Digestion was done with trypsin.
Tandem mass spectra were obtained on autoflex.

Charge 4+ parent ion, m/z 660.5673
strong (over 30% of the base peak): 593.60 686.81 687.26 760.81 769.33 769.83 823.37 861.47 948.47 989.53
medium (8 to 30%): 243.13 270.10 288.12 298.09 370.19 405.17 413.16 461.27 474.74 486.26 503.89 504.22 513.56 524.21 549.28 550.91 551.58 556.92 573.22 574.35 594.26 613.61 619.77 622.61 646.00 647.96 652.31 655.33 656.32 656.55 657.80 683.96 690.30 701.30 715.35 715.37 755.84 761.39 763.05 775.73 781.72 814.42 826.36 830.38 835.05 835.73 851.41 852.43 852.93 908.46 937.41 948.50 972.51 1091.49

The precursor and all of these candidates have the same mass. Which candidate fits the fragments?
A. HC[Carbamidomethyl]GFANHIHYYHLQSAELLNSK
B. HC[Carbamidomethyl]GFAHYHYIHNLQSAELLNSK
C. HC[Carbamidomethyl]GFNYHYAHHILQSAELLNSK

A, i.e. HC[Carbamidomethyl]GFANHIHYYHLQSAELLNSK.

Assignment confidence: high, 99%
Peak annotations:
| m/z | ion |
|---|---|
| 270.10 | a2 |
| 298.09 | b2 |
| 461.27 | y4 |
| 486.26 | y9-H2O++ |
| 550.91 | b13+++ |
| 573.22 | b5 |
| 574.35 | y5 |
| 593.60 | b14+++ |
| 622.61 | b15+++ |
| 656.32 | parent-NH3++++ |
| 687.26 | b6 |
| 760.81 | b12-NH3++ |
| 769.33 | b12++ |
| 769.83 | b12++ isotope |
| 861.47 | y8 |
| 908.46 | y15++ |
| 937.41 | b8 |
| 972.51 | y9-NH3 |
| 989.53 | y9 |